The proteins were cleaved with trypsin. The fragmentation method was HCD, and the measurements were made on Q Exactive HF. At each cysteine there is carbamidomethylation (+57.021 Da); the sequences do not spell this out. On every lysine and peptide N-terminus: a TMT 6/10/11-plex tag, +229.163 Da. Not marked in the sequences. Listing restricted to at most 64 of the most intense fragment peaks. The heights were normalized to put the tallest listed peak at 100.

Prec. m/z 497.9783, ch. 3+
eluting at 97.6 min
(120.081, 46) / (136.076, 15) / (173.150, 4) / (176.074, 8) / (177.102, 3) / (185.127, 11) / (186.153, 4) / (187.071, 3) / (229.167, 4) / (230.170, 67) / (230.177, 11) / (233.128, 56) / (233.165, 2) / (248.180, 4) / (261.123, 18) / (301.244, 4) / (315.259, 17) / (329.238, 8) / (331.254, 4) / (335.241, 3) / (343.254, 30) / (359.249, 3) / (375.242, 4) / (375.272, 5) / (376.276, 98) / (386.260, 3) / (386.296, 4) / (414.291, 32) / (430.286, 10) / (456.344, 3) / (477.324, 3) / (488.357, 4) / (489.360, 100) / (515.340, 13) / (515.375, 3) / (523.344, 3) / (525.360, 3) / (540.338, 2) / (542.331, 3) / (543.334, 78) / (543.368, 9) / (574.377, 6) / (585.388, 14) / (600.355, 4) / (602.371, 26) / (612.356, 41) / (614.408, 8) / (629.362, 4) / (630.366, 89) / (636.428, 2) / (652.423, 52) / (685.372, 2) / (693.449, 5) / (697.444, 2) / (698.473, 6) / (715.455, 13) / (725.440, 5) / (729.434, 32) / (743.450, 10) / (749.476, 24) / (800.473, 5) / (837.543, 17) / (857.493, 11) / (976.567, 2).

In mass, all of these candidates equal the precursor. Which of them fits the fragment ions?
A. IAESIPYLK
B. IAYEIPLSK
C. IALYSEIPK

Best fit: A
The number of matched b and y ions is 10 for A, 3 for B and 4 for C.

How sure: 0.99
Peaks accounted for: 376.276: y_1 | 489.360: y_2 | 652.423: y_3 | 749.476: y_4 | 375.242: y_4(2+) | 343.254: b_1 | 414.291: b_2 | 543.334: b_3 | 630.366: b_4 | 743.450: b_5 | 359.249: y_1-NH3 | 612.356: b_4-H2O | 725.440: b_5-H2O | 315.259: a_1 | 386.296: a_2 | 515.340: a_3 | 602.371: a_4 | 715.455: a_5 | 233.128: int. PY-CO | 261.123: int. PY | 136.076: imm(Y) | 230.170: whole tag